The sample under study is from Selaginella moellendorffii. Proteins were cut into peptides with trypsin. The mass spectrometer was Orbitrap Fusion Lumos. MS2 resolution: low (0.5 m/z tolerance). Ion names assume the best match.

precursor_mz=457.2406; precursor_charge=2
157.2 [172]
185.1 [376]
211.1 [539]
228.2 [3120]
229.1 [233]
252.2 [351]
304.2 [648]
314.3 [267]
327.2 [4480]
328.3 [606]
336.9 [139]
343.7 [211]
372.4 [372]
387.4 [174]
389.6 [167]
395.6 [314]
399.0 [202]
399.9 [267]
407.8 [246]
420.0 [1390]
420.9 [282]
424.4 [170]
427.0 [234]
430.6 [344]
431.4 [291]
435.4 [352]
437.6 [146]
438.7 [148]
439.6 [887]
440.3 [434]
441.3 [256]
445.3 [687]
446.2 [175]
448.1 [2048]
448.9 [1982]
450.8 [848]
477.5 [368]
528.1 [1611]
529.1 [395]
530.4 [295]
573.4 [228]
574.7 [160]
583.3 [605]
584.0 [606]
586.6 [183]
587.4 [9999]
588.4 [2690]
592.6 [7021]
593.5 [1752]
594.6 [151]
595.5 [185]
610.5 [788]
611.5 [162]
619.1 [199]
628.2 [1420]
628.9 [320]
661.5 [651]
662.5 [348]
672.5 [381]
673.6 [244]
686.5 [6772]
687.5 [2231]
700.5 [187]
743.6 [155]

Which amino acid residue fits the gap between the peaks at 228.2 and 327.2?
The observed gap, 99.0, agrees with the residue mass of valine (V), 99.1.

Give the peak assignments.
304.2 (y2 +ER), 587.4 (y5 +PAD), 686.5 (y6 +V), 228.2 (b2 +VQ), 327.2 (b3 +V), 610.5 (b6 +PAD), 211.1 (b2-17), 477.5 (b5-18), 448.1 (parent-18^2+), 588.4 (y5 13C), 611.5 (b6 13C), 687.5 (y6 13C)

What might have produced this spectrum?
VQVPADER (high)

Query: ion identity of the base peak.
m/z 587.4 represents y5, namely the last 5 residues (PADER), charge 1+.